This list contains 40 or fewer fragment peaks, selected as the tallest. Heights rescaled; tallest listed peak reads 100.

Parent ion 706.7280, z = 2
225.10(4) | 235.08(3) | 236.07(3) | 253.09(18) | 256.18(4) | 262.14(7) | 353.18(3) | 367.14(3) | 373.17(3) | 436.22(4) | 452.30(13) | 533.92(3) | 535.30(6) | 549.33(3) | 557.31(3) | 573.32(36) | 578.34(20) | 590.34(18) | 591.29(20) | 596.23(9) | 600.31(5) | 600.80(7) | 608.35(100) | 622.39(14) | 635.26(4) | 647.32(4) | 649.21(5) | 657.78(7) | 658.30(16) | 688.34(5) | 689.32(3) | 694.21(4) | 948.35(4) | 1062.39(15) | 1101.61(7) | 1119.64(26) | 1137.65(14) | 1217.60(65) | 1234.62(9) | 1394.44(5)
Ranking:
#1 DHNS[Phospho]EDEDEDK, 90%
Elemental formula: C50H74N15O31P
Monoisotopic mass: 1411.4413 Da
Matched intensity: 13%
Bonds covered: 5 of 10
From protein: Pre-mRNA-splicing factor SLU7 (SLU7, O95391)
Protein positions: 232-242
Organism: Homo sapiens
Explained peaks:
262.14	y2
635.26	y5
649.21	y10^2+
253.09	b2
367.14	b3
373.17	y3-H2O
948.35	y8-H3PO4
1062.39	y9-H3PO4
235.08	b2-H2O
225.10	a2

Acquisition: The sample was taken from Homo sapiens. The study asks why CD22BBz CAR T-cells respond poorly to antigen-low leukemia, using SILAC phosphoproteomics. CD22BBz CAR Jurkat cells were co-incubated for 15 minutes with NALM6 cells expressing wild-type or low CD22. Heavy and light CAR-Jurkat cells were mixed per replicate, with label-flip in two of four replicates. Protein cleavage by trypsin. Mass spectrometer used: Q Exactive HF-X. Where isotope peaks gave a fragment's charge, it was converted to its singly charged m/z.